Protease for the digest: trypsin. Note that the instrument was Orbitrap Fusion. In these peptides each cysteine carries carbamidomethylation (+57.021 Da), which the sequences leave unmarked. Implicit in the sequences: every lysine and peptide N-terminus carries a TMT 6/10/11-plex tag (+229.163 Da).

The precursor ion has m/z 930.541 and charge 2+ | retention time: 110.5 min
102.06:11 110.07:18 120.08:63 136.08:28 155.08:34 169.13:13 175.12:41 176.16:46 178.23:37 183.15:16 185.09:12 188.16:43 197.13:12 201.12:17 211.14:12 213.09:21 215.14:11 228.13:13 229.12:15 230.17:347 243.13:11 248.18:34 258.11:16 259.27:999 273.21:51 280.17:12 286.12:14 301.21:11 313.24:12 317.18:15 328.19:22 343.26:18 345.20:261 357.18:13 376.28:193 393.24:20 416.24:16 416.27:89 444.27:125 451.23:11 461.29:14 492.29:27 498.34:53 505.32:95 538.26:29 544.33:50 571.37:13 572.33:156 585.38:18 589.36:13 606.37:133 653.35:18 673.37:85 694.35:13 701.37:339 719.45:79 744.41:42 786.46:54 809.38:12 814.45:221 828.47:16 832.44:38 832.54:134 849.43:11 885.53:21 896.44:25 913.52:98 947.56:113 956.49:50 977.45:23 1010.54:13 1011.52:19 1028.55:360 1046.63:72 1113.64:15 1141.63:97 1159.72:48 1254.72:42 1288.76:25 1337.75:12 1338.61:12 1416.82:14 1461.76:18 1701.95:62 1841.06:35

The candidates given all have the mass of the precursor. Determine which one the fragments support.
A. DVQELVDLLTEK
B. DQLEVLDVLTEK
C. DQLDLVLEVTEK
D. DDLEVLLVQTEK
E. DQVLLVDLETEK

DVQELVDLLTEK, choice A. The b and y ion matches total 19 for A, 9 for B, 11 for C, 5 for D and 7 for E.

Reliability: very high
Marked peaks: 376.28: y1; 505.32: y2; 606.37: y3; 719.45: y4; 832.54: y5; 947.56: y6; 1046.63: y7; 1159.72: y8; 1288.76: y9; 1416.82: y10; 345.20: b1; 444.27: b2; 572.33: b3; 701.37: b4; 814.45: b5; 913.52: b6; 1028.55: b7; 1141.63: b8; 1254.72: b9; 1010.54: b7-H2O; 1011.52: b7-NH3; 1337.75: b10-H2O; 416.27: a2; 544.33: a3; 673.37: a4; 786.46: a5; 885.53: a6; 1113.64: a8; 197.13: internal-LT-H2O; 201.12: internal-DL-CO; 215.14: internal-LT; 228.13: internal-VQ; 229.12: internal-DL; 243.13: internal-EL; 258.11: internal-QE; 328.19: internal-LVD; 357.18: internal-VQE; 102.06: imm E; 230.17: cleaved tag